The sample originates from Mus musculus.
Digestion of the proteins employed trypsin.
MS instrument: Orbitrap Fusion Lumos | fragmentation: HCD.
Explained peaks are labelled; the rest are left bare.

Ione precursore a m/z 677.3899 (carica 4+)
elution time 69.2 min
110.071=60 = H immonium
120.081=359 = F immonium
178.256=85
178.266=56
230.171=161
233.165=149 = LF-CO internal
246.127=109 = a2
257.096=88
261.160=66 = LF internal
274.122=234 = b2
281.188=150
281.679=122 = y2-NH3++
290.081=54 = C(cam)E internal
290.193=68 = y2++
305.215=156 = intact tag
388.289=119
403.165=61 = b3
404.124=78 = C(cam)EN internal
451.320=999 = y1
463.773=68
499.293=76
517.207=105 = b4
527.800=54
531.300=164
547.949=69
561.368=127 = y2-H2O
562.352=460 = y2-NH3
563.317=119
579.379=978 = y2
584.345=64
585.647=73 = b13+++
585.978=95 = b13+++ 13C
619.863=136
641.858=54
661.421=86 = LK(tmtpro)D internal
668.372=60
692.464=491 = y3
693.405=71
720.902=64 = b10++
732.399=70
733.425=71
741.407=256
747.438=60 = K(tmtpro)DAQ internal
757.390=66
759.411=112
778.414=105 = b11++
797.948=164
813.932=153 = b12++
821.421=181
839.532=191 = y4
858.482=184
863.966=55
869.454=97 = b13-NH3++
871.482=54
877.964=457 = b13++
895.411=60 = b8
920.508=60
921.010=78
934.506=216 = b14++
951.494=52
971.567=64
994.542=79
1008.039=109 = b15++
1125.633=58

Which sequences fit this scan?
LC(cam)ENIAGHLK(tmtpro)DAQLFIQK(tmtpro) (99%)

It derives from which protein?
Catalase (Cat, P24270), residues 459 to 476 (other genes whose proteins hold it: 1).

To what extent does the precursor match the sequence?
Theoretical m/z 677.3869; mass error +4.5 ppm.

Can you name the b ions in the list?
b2, b3, b4, b8, b10, b11, b12, b13, b14 and b15.